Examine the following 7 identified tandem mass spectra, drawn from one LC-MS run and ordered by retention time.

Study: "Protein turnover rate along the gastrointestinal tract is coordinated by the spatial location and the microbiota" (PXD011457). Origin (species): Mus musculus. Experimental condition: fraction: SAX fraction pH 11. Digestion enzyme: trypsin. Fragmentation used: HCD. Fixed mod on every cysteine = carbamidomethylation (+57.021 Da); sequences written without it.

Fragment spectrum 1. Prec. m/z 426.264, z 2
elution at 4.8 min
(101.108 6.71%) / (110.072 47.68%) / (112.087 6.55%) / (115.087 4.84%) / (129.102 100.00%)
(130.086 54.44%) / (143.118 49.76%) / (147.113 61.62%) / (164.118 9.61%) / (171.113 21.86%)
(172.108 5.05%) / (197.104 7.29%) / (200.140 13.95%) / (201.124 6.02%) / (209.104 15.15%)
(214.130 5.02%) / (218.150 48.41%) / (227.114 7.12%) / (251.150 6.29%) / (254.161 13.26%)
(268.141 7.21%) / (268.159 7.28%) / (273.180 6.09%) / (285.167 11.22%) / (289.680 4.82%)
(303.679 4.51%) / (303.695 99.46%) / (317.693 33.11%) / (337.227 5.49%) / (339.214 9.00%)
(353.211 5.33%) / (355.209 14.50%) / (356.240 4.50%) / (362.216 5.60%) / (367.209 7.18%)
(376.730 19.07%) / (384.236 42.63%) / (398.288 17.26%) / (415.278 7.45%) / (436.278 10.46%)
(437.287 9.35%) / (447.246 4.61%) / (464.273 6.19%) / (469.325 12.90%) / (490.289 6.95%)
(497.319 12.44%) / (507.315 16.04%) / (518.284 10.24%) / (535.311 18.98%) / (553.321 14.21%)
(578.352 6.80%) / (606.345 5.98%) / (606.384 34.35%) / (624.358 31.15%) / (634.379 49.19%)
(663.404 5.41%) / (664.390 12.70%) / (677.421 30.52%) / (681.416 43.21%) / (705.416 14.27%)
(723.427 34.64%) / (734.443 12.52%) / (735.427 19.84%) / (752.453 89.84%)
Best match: VAGRIHAK
Match confidence: firm
Theoretical neutral mass: 850.5137 Da | Bond coverage: 6 of 7 | Organism: Mus musculus | Measured neutral mass: 850.513 Da
Explained peaks: 147.113 (y1), 218.150 (y2), 355.209 (y3), 681.416 (y6), 752.453 (y7), 376.730 (y7(2+)), 171.113 (b2), 384.236 (b4), 497.319 (b5), 634.379 (b6), 317.693 (b6(2+)), 705.416 (b7), 353.211 (b7(2+)), 129.102 (y1-H2O), 130.086 (y1-NH3), 201.124 (y2-NH3), 664.390 (y6-NH3), 735.427 (y7-NH3), 367.209 (b4-NH3), 143.118 (a2), 200.140 (a3), 356.240 (a4), 469.325 (a5), 606.384 (a6), 677.421 (a7), 209.104 (int HA), 214.130 (int GR), 251.150 (int IH), 285.167 (int AGR), 464.273 (int GRIH), 101.108 (K immonium), 110.072 (H immonium), 112.087 (R-NH3 immonium)

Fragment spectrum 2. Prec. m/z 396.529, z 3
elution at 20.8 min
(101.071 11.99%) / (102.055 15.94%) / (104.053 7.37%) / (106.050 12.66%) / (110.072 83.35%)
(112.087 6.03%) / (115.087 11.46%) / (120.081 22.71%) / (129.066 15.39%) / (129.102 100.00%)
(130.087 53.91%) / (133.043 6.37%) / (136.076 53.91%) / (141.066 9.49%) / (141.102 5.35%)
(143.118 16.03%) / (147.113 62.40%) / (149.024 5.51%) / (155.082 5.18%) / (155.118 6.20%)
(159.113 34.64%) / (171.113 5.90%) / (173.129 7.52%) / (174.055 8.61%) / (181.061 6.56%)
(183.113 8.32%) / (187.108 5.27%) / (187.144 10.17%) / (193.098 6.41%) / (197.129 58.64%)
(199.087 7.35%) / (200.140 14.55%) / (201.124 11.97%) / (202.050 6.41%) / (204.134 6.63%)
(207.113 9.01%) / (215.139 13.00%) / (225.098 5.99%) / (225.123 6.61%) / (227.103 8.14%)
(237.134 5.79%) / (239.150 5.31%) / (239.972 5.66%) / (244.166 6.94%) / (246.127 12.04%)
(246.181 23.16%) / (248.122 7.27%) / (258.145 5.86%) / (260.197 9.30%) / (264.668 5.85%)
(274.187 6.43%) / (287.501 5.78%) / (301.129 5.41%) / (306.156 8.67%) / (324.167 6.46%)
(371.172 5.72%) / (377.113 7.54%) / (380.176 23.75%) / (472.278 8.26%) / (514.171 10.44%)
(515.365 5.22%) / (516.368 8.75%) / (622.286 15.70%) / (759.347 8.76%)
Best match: ELSVHSCEVK
Match confidence: good
Theoretical neutral mass: 1186.5652 Da | Bond coverage: 4 of 9 | Organism: Mus musculus | Measured neutral mass: 1186.565 Da
Explained peaks: 147.113 (y1), 246.181 (y2), 622.286 (y5), 759.347 (y6), 380.176 (y6(2+)), 129.102 (y1-H2O), 130.087 (y1-NH3), 371.172 (y6-H2O(2+)), 225.123 (b2-H2O), 102.055 (a1), 215.139 (a2), 306.156 (int SVH-H2O), 324.167 (int SVH), 377.113 (int SCE), 514.171 (int HSCE), 110.072 (H immonium), 133.043 (C(cam) immonium)

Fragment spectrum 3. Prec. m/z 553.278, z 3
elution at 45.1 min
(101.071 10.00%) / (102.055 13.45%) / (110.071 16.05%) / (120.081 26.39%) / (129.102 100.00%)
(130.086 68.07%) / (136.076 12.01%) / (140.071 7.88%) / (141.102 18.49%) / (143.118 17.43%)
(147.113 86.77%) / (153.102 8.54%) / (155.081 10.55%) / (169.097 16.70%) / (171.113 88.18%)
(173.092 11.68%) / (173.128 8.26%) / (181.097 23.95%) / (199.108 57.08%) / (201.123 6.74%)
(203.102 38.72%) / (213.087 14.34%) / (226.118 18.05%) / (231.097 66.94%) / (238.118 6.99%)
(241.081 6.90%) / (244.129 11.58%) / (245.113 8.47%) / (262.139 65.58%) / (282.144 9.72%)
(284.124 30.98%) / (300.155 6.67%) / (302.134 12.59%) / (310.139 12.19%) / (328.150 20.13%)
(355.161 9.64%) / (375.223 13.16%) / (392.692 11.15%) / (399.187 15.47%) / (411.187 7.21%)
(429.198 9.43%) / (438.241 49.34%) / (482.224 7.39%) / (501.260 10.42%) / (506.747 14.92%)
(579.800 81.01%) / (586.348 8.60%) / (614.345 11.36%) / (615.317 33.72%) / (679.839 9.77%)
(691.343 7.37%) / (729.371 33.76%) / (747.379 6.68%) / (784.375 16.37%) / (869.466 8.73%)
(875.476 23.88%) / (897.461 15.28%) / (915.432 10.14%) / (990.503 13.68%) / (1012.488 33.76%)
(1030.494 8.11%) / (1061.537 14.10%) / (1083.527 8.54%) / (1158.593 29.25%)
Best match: TPTEAPADCRALIDK
Match confidence: firm
Theoretical neutral mass: 1656.8141 Da | Bond coverage: 10 of 14 | Organism: Mus musculus | Measured neutral mass: 1656.812 Da
Explained peaks: 147.113 (y1), 262.139 (y2), 375.223 (y3), 875.476 (y7), 438.241 (y7(2+)), 990.503 (y8), 1061.537 (y9), 1158.593 (y10), 579.800 (y10(2+)), 615.317 (y11(2+)), 679.839 (y12(2+)), 199.108 (b2), 300.155 (b3), 429.198 (b4), 129.102 (y1-H2O), 130.086 (y1-NH3), 244.129 (y2-H2O), 245.113 (y2-NH3), 181.097 (b2-H2O), 282.144 (b3-H2O), 411.187 (b4-H2O), 482.224 (b5-H2O), 171.113 (a2), 141.102 (int AP-CO), 169.097 (int AP), 203.102 (int TE-CO), 213.087 (int TE-H2O), 231.097 (int TE), 284.124 (int PAD), 302.134 (int TEA), 310.139 (int PTE-H2O), 328.150 (int PTE), 355.161 (int APAD), 399.187 (int PTEA), 501.260 (int CRAL), 102.055 (E immonium)

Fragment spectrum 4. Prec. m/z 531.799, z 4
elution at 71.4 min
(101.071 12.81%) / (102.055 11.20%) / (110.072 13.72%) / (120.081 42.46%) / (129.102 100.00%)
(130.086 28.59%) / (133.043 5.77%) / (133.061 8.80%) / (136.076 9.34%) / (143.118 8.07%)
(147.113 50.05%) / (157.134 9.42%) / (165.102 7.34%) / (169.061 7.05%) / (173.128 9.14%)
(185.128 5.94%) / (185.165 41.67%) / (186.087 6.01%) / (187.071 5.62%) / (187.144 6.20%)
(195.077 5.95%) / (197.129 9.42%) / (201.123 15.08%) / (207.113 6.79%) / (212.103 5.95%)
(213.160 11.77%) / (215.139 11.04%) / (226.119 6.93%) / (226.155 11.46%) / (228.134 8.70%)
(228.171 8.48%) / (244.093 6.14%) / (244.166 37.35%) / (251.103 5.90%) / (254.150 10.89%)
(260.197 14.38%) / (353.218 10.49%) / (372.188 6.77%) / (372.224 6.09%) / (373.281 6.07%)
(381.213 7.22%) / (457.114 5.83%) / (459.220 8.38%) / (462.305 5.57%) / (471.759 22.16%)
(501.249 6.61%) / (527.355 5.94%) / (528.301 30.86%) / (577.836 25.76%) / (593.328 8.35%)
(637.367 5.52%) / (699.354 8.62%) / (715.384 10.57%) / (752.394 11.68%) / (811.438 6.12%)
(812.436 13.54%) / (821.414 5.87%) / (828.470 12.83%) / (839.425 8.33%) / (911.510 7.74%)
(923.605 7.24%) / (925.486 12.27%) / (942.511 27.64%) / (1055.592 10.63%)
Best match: EGIVKQDSLVINLNRSNPK
Match confidence: good
Theoretical neutral mass: 2123.1699 Da | Bond coverage: 8 of 18 | Measured neutral mass: 2123.167 Da
Explained peaks: 147.113 (y1), 244.166 (y2), 715.384 (y6), 828.470 (y7), 942.511 (y8), 471.759 (y8(2+)), 1055.592 (y9), 528.301 (y9(2+)), 577.836 (y10(2+)), 187.071 (b2), 129.102 (y1-H2O), 130.086 (y1-NH3), 226.155 (y2-H2O), 811.438 (y7-NH3), 925.486 (y8-NH3), 169.061 (b2-H2O), 381.213 (b4-H2O), 637.367 (b6-H2O), 752.394 (b7-H2O), 839.425 (b8-H2O), 102.055 (a1), 372.188 (int KQD), 459.220 (int KQDS), 101.071 (Q immonium)

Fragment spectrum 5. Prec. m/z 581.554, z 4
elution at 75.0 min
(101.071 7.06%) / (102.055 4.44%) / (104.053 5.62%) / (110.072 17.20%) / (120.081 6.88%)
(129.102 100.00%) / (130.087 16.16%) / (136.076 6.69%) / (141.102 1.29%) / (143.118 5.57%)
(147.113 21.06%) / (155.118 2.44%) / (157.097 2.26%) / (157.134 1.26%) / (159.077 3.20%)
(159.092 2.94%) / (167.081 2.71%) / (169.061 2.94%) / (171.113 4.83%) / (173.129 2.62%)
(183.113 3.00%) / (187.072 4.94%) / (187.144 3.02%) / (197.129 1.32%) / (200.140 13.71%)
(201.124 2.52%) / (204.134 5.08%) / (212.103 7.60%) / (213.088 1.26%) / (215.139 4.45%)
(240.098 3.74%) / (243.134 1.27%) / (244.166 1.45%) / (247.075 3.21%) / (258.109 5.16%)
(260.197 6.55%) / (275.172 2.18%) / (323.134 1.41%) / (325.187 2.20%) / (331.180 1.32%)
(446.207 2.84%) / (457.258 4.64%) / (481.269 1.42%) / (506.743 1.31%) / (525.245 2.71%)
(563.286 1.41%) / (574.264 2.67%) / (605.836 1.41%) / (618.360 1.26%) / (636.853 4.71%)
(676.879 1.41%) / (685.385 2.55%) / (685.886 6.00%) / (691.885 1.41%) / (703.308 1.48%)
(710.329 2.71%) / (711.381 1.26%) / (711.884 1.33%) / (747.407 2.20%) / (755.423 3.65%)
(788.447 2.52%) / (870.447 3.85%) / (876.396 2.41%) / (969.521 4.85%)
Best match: AKMDAKQEPNLQVDHMNLLK
Match confidence: firm
Theoretical neutral mass: 2322.1824 Da | Bond coverage: 13 of 19 | Organism: Mus musculus | Measured neutral mass: 2322.187 Da
Explained peaks: 147.113 (y1), 260.197 (y2), 187.144 (y3(2+)), 244.166 (y4(2+)), 618.360 (y5), 755.423 (y6), 870.447 (y7), 969.521 (y8), 605.836 (y10(2+)), 711.381 (y12(2+)), 200.140 (b2), 331.180 (b3), 446.207 (b4), 129.102 (y1-H2O), 130.087 (y1-NH3), 183.113 (b2-NH3), 325.187 (int PNL), 101.071 (Q immonium), 102.055 (E immonium), 104.053 (M immonium), 110.072 (H immonium), 711.884 (y12(2+) iso1)

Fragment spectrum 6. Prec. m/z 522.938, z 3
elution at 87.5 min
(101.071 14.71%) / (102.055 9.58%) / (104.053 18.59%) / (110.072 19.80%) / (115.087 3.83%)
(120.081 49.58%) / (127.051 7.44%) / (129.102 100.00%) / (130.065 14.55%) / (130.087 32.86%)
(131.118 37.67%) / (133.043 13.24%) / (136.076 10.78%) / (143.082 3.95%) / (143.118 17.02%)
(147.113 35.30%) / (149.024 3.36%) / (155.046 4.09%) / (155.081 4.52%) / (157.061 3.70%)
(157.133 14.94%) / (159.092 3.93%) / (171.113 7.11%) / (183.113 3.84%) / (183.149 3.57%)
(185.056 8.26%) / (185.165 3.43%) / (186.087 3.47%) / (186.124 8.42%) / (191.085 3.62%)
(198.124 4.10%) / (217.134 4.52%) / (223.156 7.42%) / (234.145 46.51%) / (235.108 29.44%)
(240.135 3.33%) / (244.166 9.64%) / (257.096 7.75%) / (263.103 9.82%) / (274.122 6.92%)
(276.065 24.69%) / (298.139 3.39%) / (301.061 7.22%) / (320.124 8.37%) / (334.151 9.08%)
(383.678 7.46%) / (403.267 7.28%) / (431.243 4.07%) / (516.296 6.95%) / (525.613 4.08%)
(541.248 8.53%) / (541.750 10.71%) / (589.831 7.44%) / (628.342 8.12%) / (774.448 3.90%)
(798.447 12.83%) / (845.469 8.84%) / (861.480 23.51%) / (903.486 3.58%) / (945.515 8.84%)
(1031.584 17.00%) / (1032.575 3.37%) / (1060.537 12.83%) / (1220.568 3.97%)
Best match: LCDFGISGRLVDSK
Match confidence: firm
Theoretical neutral mass: 1565.7872 Da | Bond coverage: 7 of 13 | Organism: Mus musculus | Measured neutral mass: 1565.792 Da
Explained peaks: 147.113 (y1), 234.145 (y2), 774.448 (y7), 861.480 (y8), 431.243 (y8(2+)), 1031.584 (y10), 516.296 (y10(2+)), 589.831 (y11(2+)), 274.122 (b2), 129.102 (y1-H2O), 130.087 (y1-NH3), 320.124 (int DFG), 120.081 (F immonium), 133.043 (C(cam) immonium)

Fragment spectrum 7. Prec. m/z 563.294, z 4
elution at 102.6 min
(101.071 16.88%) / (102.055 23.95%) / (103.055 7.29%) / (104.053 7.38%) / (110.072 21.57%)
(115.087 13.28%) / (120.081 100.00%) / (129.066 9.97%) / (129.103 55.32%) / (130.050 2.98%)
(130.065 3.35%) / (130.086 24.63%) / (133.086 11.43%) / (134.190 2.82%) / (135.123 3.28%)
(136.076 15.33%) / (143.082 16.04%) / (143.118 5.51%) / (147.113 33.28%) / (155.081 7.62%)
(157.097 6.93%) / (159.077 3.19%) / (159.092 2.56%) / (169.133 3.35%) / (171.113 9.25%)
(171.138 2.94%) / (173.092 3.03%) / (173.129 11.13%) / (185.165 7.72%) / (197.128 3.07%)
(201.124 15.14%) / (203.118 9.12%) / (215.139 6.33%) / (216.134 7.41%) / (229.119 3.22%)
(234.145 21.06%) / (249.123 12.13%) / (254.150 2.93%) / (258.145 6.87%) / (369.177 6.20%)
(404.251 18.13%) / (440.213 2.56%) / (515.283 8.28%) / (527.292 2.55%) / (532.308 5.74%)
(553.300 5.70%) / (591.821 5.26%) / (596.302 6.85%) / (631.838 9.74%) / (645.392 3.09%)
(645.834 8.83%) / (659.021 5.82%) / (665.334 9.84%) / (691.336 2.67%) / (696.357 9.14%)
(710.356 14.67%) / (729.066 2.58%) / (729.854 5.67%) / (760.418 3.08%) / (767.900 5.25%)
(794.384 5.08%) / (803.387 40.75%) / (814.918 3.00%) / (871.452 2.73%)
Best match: FETERGMRIAVEADLQGLSK
Match confidence: good
Theoretical neutral mass: 2249.1474 Da | Bond coverage: 9 of 19 | Organism: Mus musculus | Measured neutral mass: 2249.147 Da
Explained peaks: 147.113 (y1), 234.145 (y2), 404.251 (y4), 532.308 (y5), 645.392 (y6), 760.418 (y7), 596.302 (b10(2+)), 645.834 (b11(2+)), 710.356 (b12(2+)), 803.387 (b14(2+)), 129.103 (y1-H2O), 130.086 (y1-NH3), 216.134 (y2-H2O), 515.283 (y5-NH3), 258.145 (y5-NH3(2+)), 794.384 (b14-H2O(2+)), 249.123 (a2), 143.118 (int AV-CO), 171.113 (int AV), 173.129 (int LS-CO), 201.124 (int LS), 229.119 (int VE), 101.071 (Q immonium), 102.055 (E immonium), 104.053 (M immonium), 120.081 (F immonium)